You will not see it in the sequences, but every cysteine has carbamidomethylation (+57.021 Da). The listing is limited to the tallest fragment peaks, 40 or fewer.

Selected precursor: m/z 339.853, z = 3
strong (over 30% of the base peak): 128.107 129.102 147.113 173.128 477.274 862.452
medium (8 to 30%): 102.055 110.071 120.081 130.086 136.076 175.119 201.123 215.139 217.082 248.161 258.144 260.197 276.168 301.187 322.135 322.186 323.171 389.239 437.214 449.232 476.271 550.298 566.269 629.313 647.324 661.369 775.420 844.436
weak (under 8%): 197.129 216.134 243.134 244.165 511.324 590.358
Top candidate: [Acetyl]-LSKEEIEK (60%)
Marked peaks: y(1) +K 147.113, y(3) +IE 389.239, y(5) +EE 647.324, y(6) +K 775.420, y(7) +S 862.452, b(2) +[Acetyl]-LS 243.134, b(5) +KEE 629.313, y(1)-H2O 129.102, y(1)-NH3 130.086, y(2)-H2O 258.144, y(7)-H2O 844.436, a(1) 128.107, a(2) 215.139, E immonium 102.055

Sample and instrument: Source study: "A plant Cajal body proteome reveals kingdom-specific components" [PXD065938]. The sample was sourced from Nicotiana benthamiana. Recorded for this sample: material: leaf nuclear fractions and isolated Cajal bodies; extract: fluorescence-activated sorted nuclei and particles, crosslink reversed; method: label-free, Orbitrap Exploris 480, top20 HCD; pooled peak list. Peptides were generated by digestion with trypsin. Fragment m/z values are singly charged equivalents where a charge could be assigned, and as recorded otherwise.